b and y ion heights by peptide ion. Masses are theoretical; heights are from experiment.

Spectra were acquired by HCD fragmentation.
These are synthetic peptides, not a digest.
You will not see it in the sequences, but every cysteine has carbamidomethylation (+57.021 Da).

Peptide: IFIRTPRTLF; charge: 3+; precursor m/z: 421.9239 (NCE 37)
166.09  150 [y1]
261.16  60 [b2]
279.17  30 [y2]
442.78  60 [b7++]
445.76  140 [y7++]
493.30  70 [b8++]
502.31  820 [y8++]
536.32  20 [y4]
575.84  1000 [y9++]
633.37  190 [y5]
734.42  150 [y6]

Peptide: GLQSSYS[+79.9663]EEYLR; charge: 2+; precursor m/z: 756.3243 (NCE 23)
171.11  200 [b2]
175.12  220 [y1]
288.20  190 [y2]
299.17  460 [b3]
386.20  180 [b4]
451.27  170 [y3]
473.24  140 [b5]
580.31  130 [y4]
636.30  80 [b6]
671.27  750 [y10++]
709.35  140 [y5]
876.35  330 [y6]
1039.41  300 [y7]
1061.38  70 [b9]
1126.45  520 [y8]
1213.48  1000 [y9]

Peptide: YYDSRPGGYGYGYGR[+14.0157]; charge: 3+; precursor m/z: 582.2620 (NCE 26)
315.16  10 [y5++]
327.13  50 [b2]
409.22  10 [y3]
442.16  10 [b3]
466.24  70 [y4]
530.23  10 [b9++]
530.75  20 [y10++]
608.80  20 [y11++]
629.30  20 [y5]
652.31  250 [y12++]
685.29  20 [b5]
686.33  40 [y6]
709.83  1000 [y13++]
782.35  10 [b6]
791.36  410 [y14++]
896.39  10 [b8]
1059.45  10 [b9]
1060.48  20 [y10]
1116.47  20 [b10]

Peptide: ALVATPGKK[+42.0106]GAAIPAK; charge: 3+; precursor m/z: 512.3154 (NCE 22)
185.13  270 [b2]
284.20  140 [b3]
315.20  40 [y3]
355.23  50 [b4]
428.29  20 [y4]
456.28  50 [b5]
483.29  20 [b10++]
491.81  10 [y10++]
499.32  20 [y5]
518.81  10 [b11++]
540.33  540 [y11++]
554.33  10 [b12++]
590.86  370 [y12++]
626.37  700 [y13++]
627.38  50 [y7]
675.91  1000 [y14++]

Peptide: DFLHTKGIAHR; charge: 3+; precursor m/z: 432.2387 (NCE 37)
156.59  70 [y2++]
175.12  1000 [y1]
192.11  90 [y3++]
248.65  30 [y4++]
263.10  220 [b2]
277.16  10 [y5++]
312.18  280 [y2]
341.21  40 [y6++]
383.21  820 [y3]
391.74  90 [y7++]
456.75  10 [b8++]
460.26  350 [y8++]
496.30  130 [y4]
513.25  30 [b4]
516.81  90 [y9++]
553.32  720 [y5]
614.29  20 [b5]
681.42  370 [y6]
782.46  550 [y7]
799.41  30 [b7]
919.52  20 [y8]

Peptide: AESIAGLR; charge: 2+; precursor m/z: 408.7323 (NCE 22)
175.12  30 [y1]
201.09  480 [b2]
288.12  130 [b3]
288.20  10 [y2]
308.69  30 [y6++]
345.22  190 [y3]
373.21  50 [y7++]
401.20  20 [b4]
416.26  540 [y4]
472.24  10 [b5]
529.35  140 [y5]
616.38  1000 [y6]
745.42  30 [y7]

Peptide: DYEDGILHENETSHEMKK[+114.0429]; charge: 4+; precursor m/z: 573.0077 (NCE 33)
261.16  50 [y1]
279.10  300 [b2]
389.25  170 [y2]
393.70  330 [y5++]
408.14  50 [b3]
437.22  120 [y6++]
487.74  100 [y7++]
495.22  260 [y11+++]
520.29  240 [y3]
532.92  310 [y12+++]
570.61  120 [y13+++]
589.62  390 [y14+++]
609.28  240 [y9++]
627.96  490 [y15+++]
649.33  340 [y4]
670.98  400 [y16+++]
673.80  360 [y10++]
725.33  80 [y17+++]
742.33  1000 [y11++]
786.39  200 [y5]
798.88  540 [y12++]
855.42  50 [y13++]
873.42  160 [y6]
883.93  180 [y14++]
941.44  50 [y15++]
974.47  90 [y7]
1103.52  60 [y8]
1217.56  110 [y9]
1346.60  80 [y10]

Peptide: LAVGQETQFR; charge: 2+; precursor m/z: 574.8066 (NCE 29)
175.12  50 [y1]
185.13  490 [b2]
284.20  60 [b3]
322.19  80 [y2]
341.22  20 [b4]
404.70  40 [y6++]
433.21  40 [y7++]
450.25  60 [y3]
469.28  10 [b5]
482.75  110 [y8++]
518.26  20 [y9++]
551.29  200 [y4]
680.34  290 [y5]
808.39  140 [y6]
865.42  1000 [y7]
964.48  380 [y8]
1035.52  100 [y9]

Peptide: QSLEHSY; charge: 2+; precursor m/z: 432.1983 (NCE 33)
182.08  1000 [y1]
216.10  60 [b2]
268.11  70 [y4++]
269.11  520 [y2]
298.15  70 [b5++]
324.65  170 [y5++]
341.66  280 [b6++]
368.17  40 [y6++]
406.17  670 [y3]
458.22  40 [b4]
535.21  630 [y4]
648.30  270 [y5]
682.32  60 [b6]
735.33  150 [y6]

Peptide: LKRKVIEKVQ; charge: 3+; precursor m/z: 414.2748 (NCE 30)
121.60  90 [b2++]
147.08  720 [y1]
246.14  210 [y2]
263.69  160 [b4++]
313.23  690 [b5++]
369.77  330 [b6++]
434.29  260 [b7++]
498.34  530 [b8++]
500.32  440 [y8++]
503.28  520 [y4]
526.38  250 [b4]
547.87  420 [b9++]
564.37  1000 [y9++]
616.37  350 [y5]
625.45  200 [b5]
867.58  170 [b7]

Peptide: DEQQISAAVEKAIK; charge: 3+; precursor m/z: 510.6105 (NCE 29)
147.11  400 [y1]
245.08  690 [b2]
260.20  30 [y2]
344.22  170 [y6++]
373.14  210 [b3]
379.74  200 [y7++]
415.26  220 [y8++]
458.78  1000 [y9++]
501.19  190 [b4]
515.32  820 [y10++]
579.35  420 [y11++]
588.37  700 [y5]
614.28  50 [b5]
643.38  380 [y12++]
687.44  430 [y6]
758.48  550 [y7]
829.51  360 [y8]
843.38  30 [b8]
916.55  750 [y9]
1029.63  220 [y10]

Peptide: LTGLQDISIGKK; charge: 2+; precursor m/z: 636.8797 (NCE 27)
147.11  110 [y1]
215.14  370 [b2]
272.16  220 [b3]
275.21  30 [y2]
332.23  200 [y3]
385.24  120 [b4]
444.76  80 [y8++]
445.31  70 [y4]
501.30  100 [y9++]
513.30  60 [b5]
529.81  900 [y10++]
532.35  250 [y5]
563.83  20 [b11++]
580.34  1000 [y11++]
645.43  250 [y6]
741.41  40 [b7]
760.46  370 [y7]
828.45  20 [b8]
888.51  550 [y8]
941.53  10 [b9]
1001.60  80 [y9]
1058.62  590 [y10]
1126.65  20 [b11]
1159.67  80 [y11]

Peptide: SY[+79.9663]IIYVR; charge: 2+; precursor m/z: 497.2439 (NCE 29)
175.12  150 [y1]
274.19  140 [y2]
331.07  1000 [b2]
437.25  690 [y3]
444.15  440 [b3]
550.33  730 [y4]
557.24  70 [b4]
663.42  970 [y5]
720.30  10 [b5]
906.45  160 [y6]